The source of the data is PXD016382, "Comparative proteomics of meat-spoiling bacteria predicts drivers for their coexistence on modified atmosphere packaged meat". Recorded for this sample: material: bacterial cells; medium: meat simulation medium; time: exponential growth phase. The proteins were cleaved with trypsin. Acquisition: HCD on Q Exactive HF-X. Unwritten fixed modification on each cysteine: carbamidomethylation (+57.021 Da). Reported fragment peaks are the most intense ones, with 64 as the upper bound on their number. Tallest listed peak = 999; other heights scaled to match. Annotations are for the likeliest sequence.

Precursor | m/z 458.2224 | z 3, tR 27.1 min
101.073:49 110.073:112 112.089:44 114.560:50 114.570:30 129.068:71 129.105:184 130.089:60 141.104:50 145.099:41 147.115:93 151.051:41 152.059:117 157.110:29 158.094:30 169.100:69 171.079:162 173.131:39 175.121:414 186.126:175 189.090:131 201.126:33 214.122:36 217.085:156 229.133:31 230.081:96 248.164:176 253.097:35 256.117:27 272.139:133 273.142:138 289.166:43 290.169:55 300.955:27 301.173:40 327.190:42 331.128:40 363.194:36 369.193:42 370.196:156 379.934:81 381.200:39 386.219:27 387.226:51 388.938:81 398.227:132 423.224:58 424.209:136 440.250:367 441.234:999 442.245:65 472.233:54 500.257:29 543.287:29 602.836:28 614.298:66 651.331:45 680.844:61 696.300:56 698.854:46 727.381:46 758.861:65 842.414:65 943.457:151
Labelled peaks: 147.115 y1 +K, 248.164 y2 +T, 363.194 y3 +D, 500.257 y4 +H, 614.298 y5 +N, 727.381 y6 +I, 842.414 y7 +D, 943.457 y8 +T, 472.233 y8^2, 217.085 b2 +TD, 331.128 b3 +N, 129.105 y1-H2O, 130.089 y1-NH3, 189.090 a2, 110.073 imm. H
Potential peptides:
- TDNVTDINHDTK 99%
Modified residues: none
Calculated monoisotopic mass: 1371.6266 Da
Matched intensity: 23%
Bond coverage: 10 of 11
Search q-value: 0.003
Observed mass: 1371.645 Da
Termini: one end was not made by the enzyme